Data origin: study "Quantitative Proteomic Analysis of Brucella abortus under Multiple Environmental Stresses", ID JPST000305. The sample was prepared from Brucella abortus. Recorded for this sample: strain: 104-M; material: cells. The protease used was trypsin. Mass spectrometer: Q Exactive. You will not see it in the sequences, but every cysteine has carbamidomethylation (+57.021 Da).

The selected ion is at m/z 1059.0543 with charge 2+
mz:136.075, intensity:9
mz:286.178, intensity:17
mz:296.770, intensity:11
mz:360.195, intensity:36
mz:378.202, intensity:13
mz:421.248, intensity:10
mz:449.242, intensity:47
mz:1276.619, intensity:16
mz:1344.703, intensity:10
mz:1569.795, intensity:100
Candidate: YTLAVPQFVFDEGLKDFK
ID confidence: possible
Peak assignments: {"imm. Y": 136.08, "TLA internal": 286.18, "b3-H2O": 360.20, "b3": 378.20, "b4": 449.24, "y11": 1344.70, "y13": 1569.80}